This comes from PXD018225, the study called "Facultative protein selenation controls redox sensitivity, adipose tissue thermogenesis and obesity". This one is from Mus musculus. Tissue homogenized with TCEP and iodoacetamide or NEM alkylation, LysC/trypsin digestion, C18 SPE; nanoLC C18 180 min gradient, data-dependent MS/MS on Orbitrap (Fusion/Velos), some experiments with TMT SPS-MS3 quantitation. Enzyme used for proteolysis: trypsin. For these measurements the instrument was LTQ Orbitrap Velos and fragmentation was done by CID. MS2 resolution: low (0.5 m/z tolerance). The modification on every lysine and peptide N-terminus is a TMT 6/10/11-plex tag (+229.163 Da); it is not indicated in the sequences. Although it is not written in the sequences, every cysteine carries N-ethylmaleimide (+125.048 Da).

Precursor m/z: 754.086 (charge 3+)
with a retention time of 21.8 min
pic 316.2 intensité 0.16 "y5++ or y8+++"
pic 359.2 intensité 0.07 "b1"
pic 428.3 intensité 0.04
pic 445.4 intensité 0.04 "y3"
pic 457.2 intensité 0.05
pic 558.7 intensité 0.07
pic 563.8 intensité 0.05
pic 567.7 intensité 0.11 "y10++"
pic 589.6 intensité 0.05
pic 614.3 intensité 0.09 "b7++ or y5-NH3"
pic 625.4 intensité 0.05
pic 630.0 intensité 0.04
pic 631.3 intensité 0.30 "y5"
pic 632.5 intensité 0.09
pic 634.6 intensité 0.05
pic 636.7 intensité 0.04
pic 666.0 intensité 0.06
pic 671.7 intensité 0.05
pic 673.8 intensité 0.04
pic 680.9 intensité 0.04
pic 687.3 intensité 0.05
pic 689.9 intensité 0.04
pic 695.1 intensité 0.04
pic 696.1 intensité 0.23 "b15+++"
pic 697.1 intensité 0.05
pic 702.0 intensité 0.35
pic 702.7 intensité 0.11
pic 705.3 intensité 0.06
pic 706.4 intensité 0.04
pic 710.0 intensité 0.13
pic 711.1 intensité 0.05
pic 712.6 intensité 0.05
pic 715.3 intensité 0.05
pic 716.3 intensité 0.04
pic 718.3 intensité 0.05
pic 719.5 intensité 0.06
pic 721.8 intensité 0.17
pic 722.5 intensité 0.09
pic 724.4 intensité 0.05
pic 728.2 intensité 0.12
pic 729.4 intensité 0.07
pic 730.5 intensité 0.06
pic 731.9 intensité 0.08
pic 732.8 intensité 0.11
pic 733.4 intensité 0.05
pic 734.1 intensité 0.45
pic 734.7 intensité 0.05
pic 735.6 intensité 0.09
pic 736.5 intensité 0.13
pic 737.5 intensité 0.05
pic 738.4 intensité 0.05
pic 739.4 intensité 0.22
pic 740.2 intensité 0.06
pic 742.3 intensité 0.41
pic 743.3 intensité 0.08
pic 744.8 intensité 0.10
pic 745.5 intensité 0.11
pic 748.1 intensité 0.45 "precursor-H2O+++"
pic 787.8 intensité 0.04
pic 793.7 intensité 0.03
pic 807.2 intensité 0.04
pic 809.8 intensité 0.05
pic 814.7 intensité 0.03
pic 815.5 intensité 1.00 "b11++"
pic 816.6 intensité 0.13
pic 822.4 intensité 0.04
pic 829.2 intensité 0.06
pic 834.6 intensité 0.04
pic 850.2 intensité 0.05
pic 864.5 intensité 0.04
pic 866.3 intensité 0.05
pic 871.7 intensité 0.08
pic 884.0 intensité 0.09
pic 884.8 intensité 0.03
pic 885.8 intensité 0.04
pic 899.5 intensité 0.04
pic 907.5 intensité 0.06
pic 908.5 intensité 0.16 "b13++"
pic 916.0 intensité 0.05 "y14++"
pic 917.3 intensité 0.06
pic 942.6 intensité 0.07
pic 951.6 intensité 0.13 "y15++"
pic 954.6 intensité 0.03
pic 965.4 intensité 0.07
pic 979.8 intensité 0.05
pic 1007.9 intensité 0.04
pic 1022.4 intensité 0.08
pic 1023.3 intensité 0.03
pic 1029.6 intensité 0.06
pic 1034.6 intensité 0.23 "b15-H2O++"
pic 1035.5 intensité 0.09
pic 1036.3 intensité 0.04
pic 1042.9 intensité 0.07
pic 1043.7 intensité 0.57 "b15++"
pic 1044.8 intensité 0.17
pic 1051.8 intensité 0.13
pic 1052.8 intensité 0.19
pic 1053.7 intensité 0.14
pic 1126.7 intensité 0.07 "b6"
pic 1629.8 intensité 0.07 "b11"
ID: EAPKIETSSLDGENRR, 99%
Mods: only the fixed ones
Molecular formula: C89[13C]8H164N26[15N]2O33
Intensity explained: 36%
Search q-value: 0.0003
Neutral mass: 2259.236 Da